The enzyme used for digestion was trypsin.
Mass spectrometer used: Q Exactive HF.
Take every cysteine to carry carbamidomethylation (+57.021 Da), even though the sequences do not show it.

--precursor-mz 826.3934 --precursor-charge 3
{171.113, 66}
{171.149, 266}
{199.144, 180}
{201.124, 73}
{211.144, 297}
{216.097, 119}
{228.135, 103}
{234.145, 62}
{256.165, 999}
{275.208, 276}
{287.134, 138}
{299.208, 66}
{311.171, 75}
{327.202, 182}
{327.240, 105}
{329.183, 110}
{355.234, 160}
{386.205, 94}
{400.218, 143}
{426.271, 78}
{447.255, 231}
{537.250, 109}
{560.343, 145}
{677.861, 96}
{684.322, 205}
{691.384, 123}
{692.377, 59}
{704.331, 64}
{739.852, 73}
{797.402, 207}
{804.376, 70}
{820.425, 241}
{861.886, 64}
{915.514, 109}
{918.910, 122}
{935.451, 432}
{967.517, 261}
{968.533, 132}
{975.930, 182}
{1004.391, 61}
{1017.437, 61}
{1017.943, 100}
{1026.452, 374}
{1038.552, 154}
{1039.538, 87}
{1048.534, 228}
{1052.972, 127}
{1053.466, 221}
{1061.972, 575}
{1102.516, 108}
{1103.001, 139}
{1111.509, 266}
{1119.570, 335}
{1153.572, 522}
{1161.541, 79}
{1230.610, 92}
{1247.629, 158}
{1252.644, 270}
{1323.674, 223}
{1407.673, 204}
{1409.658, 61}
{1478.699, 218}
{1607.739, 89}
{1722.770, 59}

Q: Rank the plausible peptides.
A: GVVVATNNDEACQAIDEMLGDKK
Posterior probability: 0.99

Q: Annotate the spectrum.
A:
m/z 171.113: internal-VA
m/z 171.149: internal-VV-CO
m/z 199.144: internal-VV
m/z 216.097: internal-TN
m/z 256.165: b3
m/z 275.208: y2
m/z 287.134: internal-ATN
m/z 327.240: a4
m/z 355.234: b4
m/z 386.205: internal-VATN
m/z 426.271: b5
m/z 447.255: y4
m/z 560.343: y5
m/z 691.384: y6
m/z 704.331: y12++
m/z 739.852: y13++
m/z 804.376: y14++
m/z 820.425: y7
m/z 861.886: y15++
m/z 918.910: y16++
m/z 935.451: y8
m/z 975.930: y17++
m/z 1017.943: y18-NH3++
m/z 1026.452: y18++
m/z 1048.534: y9
m/z 1052.972: y19-H2O++
m/z 1053.466: y19-H2O++ iso1
m/z 1061.972: y19++
m/z 1103.001: y20-NH3++
m/z 1111.509: y20++
m/z 1119.570: y10
m/z 1230.610: y11-NH3
m/z 1247.629: y11
m/z 1407.673: y12
m/z 1478.699: y13
m/z 1607.739: y14
m/z 1722.770: y15
Probably mixed in: ISQAVDAGIIFSTDSK (2+), giving b2 201.124, y2 234.145, b3 329.183, b4 400.218, y5 537.250, y6 684.322, y7 797.402, y10 1038.552, y11 1153.572, y12 1252.644, y13 1323.674